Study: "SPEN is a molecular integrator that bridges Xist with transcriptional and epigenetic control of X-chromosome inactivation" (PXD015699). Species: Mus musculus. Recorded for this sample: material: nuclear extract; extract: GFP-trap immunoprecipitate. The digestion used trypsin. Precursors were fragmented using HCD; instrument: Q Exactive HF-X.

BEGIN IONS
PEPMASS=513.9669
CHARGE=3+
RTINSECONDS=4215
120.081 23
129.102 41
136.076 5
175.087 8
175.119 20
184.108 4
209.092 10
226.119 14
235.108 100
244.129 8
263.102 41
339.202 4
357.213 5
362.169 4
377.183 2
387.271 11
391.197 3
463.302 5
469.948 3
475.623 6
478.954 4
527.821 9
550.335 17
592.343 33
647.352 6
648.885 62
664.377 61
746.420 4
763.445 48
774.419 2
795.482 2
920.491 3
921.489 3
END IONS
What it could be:
1) DKLEEILRGLTPR: 90%
PTMs: none
Elemental formula: C67H118N20O21
Intensity explained: 30%
Cleavages seen: 6 of 12
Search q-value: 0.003
Measured neutral mass: 1538.879 Da
Order not fixed by the main ion series: I6-P12
Fragment assignments:
y(1): 175.119
y(8)^2: 463.302
y(9)^2: 527.821
y(10)^2: 592.343
y(11)^2: 648.885
y(12)^3: 475.623
b(2): 244.129
b(3): 357.213
y(7)-NH3: 795.482
b(2)-H2O: 226.119
b(3)-H2O: 339.202
Probable second peptide in the scan: DFVNYLVR (2+), giving b(2) 263.102, b(3) 362.169, y(3) 387.271, y(4) 550.335, y(5) 664.377, y(6) 763.445